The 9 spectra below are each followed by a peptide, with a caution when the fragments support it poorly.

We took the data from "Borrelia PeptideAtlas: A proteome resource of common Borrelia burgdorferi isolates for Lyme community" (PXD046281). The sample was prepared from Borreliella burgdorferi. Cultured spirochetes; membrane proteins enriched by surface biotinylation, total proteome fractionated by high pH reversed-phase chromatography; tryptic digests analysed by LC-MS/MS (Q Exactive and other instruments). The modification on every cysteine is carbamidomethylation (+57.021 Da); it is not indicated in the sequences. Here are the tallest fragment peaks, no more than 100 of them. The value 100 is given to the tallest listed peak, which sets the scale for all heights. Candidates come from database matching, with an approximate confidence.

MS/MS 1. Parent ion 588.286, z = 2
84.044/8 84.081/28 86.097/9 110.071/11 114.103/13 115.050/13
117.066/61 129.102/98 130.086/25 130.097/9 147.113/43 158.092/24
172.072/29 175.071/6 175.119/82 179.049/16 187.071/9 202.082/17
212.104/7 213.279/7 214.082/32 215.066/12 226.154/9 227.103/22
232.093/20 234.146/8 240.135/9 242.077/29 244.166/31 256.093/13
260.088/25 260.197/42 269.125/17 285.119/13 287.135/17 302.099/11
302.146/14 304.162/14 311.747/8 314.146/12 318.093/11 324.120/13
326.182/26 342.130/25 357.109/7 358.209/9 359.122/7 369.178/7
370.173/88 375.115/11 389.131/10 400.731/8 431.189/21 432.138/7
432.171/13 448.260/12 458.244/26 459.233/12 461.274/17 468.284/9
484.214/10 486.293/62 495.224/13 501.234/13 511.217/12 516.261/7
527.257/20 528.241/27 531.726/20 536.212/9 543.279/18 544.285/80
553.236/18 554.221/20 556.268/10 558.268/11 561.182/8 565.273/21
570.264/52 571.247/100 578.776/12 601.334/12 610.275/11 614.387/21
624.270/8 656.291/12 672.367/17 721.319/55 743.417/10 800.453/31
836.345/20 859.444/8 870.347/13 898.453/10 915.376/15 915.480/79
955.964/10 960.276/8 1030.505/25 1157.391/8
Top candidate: unassigned

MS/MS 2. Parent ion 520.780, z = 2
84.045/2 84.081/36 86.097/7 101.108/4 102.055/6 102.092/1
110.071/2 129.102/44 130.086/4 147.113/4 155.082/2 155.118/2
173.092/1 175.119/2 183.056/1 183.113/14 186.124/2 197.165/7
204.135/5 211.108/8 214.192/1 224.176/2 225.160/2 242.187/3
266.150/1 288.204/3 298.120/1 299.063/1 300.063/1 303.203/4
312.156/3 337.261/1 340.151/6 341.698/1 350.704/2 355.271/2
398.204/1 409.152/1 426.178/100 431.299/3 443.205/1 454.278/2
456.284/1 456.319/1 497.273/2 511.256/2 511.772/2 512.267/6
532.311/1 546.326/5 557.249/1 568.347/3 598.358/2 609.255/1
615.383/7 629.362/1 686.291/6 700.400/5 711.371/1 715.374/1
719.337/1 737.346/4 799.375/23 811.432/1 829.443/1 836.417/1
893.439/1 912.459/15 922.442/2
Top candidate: no confident match

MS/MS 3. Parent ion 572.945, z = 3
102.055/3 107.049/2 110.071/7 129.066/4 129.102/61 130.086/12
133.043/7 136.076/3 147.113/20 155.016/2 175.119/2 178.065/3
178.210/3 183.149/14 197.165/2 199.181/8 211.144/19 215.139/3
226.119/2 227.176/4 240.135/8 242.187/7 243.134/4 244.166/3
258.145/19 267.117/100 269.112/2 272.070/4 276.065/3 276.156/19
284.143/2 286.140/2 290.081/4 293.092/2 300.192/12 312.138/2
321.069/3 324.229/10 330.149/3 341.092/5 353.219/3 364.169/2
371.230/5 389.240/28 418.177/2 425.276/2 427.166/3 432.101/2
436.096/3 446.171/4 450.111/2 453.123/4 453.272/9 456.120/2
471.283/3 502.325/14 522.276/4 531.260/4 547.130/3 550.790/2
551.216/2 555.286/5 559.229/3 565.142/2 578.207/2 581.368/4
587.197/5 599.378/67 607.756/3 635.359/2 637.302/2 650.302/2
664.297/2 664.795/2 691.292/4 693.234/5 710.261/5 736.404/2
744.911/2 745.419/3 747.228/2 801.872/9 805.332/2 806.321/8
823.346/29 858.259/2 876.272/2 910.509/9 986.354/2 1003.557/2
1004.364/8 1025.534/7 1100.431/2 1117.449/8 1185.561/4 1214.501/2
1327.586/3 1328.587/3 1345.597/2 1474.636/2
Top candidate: IIYLSKS(ph)Y(ph)SLLEK (0.25); alternatively IIYLS(ph)KS(ph)YSLLEK (0.20); alternatively IIYLS(ph)KSY(ph)SLLEK (0.20); alternatively IIYLSKSY(ph)S(ph)LLEK (0.15)
Same sequence; the site is what is uncertain.
Assigned peaks, assuming the first:
129.102	y_1-H2O
389.240	y_3
147.113	y_1
258.145	y_2-H2O
276.156	y_2
502.325	y_4
130.086	y_1-NH3
199.181	a_2
371.230	y_3-H2O
227.176	b_2
102.055	E immonium
136.076	Y immonium
1328.587	b_10
607.756	y_9(2+)
1327.586	y_10
1214.501	y_9
664.795	b_10(2+)
664.297	y_10(2+)

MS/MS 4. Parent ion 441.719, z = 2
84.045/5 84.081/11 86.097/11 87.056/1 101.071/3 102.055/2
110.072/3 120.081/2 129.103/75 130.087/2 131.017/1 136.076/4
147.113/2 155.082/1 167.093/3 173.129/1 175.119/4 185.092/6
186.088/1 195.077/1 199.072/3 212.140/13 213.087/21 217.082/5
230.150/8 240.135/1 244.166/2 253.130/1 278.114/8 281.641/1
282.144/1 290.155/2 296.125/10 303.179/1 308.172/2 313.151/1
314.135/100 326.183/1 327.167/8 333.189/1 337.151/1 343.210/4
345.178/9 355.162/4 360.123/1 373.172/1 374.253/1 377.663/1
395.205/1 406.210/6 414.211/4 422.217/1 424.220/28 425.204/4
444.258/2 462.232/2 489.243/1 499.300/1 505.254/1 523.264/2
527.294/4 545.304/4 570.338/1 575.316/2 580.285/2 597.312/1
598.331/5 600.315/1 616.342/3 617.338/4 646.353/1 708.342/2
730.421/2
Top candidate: unknown

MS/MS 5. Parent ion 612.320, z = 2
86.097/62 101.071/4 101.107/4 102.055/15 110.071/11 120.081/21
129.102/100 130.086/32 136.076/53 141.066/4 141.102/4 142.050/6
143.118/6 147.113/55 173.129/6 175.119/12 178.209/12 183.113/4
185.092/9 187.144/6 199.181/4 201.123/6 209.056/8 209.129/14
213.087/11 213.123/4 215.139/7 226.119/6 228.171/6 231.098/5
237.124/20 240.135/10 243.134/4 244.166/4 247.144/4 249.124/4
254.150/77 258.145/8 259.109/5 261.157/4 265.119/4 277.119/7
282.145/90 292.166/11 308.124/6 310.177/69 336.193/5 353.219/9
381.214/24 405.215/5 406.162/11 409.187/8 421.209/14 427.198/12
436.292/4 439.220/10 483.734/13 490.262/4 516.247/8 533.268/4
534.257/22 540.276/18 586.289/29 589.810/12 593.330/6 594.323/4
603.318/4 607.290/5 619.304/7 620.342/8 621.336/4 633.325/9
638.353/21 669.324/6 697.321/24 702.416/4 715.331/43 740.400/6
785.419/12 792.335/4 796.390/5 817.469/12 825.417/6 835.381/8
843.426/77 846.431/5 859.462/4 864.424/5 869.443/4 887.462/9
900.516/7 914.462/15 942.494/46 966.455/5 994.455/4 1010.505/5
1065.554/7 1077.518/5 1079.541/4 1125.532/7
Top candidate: KLS(ph)FKIT(ph)VK (0.95)
Mods: phosphorylation on S3 and phosphorylation on T7; Calculated mass: 1222.6128 Da
Assigned peaks:
129.102	y_1-H2O
86.097	L/I immonium
147.113	y_1
130.086	y_1-NH3
120.081	F immonium
540.276	y_4
427.198	y_3
409.187	b_3
228.171	y_2-H2O
1077.518	b_8
490.262	b_8-H3PO4(2+)
603.318	prec-H2O(2+)
101.107	a_1

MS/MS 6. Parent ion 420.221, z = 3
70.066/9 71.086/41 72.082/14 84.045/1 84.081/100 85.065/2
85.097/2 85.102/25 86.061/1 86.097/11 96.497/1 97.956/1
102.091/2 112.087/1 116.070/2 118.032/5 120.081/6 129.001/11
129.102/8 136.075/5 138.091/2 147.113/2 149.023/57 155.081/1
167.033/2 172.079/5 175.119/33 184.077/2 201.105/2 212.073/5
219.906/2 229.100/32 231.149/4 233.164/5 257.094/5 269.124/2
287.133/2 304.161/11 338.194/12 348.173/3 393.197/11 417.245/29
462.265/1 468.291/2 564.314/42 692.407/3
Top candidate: (ac)-LT(ph)INKFIER at M+3 (0.90); alternatively (ac)-LT(ph)IN(deam)KFIER at M+2 (0.10)
The extra dalton could be deamidation or an isotope peak.
Mods: acetylation on the N-terminus and phosphorylation on T2; Calculated mass: 1254.6373 Da
Assigned peaks, assuming the first:
84.081	K-NH3 immonium
564.314	y_4
175.119	y_1
417.245	y_3
338.194	y_5-NH3(2+)
304.161	y_2
86.097	L/I immonium
120.081	F immonium
692.407	y_5
287.133	y_2-NH3
84.045	E-H2O immonium
112.087	R-NH3 immonium

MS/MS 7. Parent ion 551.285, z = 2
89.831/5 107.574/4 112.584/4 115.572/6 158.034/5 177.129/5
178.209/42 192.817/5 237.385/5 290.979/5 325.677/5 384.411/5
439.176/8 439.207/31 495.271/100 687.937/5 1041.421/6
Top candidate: unknown

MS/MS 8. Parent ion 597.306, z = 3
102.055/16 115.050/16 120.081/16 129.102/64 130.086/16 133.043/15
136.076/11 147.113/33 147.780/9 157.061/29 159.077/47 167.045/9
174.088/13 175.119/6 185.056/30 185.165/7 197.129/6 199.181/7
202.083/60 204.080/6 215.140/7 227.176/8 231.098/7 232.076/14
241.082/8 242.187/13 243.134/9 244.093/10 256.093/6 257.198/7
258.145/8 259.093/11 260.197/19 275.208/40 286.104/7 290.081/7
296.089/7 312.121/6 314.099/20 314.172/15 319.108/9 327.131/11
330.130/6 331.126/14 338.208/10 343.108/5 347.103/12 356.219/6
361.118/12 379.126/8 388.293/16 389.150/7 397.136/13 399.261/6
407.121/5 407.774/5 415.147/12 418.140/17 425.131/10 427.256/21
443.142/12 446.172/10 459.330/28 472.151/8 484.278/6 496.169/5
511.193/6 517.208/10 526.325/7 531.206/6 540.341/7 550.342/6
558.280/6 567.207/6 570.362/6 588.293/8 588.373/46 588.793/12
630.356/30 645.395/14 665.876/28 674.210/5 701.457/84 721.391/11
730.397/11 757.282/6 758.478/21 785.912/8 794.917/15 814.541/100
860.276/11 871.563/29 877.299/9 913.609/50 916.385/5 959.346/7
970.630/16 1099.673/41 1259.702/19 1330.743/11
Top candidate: none found

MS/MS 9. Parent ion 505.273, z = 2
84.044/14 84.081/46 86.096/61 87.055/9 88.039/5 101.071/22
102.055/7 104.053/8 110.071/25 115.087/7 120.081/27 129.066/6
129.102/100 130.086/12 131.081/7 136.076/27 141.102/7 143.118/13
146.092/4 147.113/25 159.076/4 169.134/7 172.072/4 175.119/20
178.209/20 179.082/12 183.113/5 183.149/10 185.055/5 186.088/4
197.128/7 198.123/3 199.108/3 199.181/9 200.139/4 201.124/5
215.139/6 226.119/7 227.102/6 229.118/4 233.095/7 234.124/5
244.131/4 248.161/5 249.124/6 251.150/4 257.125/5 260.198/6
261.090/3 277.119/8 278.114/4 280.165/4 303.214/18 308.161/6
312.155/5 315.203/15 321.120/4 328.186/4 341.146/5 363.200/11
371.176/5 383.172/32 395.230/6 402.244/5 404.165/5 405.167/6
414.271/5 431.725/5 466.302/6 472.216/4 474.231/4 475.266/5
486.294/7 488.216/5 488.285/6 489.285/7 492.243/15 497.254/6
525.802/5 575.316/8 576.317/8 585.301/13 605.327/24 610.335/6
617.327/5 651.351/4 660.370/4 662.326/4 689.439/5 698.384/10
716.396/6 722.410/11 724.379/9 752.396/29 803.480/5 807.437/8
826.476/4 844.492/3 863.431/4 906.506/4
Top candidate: no peptide assigned